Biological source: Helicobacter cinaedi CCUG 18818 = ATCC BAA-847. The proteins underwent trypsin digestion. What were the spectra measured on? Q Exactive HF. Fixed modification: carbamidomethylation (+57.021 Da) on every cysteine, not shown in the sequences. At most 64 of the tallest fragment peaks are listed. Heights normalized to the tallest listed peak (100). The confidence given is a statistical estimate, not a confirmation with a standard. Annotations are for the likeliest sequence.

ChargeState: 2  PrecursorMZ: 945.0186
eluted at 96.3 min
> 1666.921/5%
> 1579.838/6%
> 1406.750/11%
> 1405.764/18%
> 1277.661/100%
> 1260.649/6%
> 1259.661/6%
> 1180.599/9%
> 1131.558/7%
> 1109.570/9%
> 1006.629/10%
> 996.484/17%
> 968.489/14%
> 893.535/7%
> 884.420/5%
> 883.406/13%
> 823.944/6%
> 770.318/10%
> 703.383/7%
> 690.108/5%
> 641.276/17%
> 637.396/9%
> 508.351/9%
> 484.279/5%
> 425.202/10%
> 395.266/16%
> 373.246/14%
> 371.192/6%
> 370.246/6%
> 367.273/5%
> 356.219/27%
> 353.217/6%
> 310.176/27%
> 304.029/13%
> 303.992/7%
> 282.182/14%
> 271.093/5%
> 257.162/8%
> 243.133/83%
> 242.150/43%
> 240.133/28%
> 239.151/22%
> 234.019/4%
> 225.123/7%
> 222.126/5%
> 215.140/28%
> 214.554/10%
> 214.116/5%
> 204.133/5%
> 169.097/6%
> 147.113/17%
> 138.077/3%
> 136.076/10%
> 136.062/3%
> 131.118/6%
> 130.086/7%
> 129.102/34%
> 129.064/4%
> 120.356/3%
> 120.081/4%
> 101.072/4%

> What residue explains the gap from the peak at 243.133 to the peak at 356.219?
A gap of 113.086 fits leucine or isoleucine (L/I), residue mass 113.084.

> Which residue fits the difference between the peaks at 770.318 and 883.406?
The spacing comes out at 113.088. That corresponds to leucine or isoleucine (L/I), residue mass 113.084.

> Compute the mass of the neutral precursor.
A neutral mass of 1888.023 Da follows from (m/z − 1.00728) × 2.

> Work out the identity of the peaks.
147.113 [y1 +K], 310.176 [y2 +Y], 425.202 [y3 +D], 641.276 [y5 +SE], 770.318 [y6 +E], 883.406 [y7 +L], 996.484 [y8 +L], 1109.570 [y9 +I], 1180.599 [y10 +A], 1277.661 [y11 +P], 1405.764 [y12 +K], 703.383 [y12 2+], 823.944 [y14 2+ +LQ], 243.133 [b2 +LE], 356.219 [b3 +L], 484.279 [b4 +Q], 893.535 [b8], 1006.629 [b9 +L], 1579.838 [b14], 129.102 [y1-H2O], 130.086 [y1-NH3], 1259.661 [y11-H2O], 1260.649 [y11-NH3], 225.123 [b2-H2O], 215.140 [a2], 169.097 [int(PA)], 242.150 [int(LQ)], 257.162 [int(QK)], 282.182 [int(PAI)], 370.246 [int(LQK)], 371.192 [int(ELQ)], 395.266 [int(PAIL)], 508.351 [int(PAILL)], 101.072 [imm(Q)], 136.076 [imm(Y)]

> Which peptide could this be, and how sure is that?
#1 LELQKPAILLESEDYK - 99%

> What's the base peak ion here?
That's y11 at m/z 1277.661, in other words the last 11 residues (PAILLESEDYK), charge 1+.

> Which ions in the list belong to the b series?
b2, b3, b4, b8, b9 and b14.

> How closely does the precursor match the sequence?
m/z (calc) = 945.0169; error = +1.7 ppm.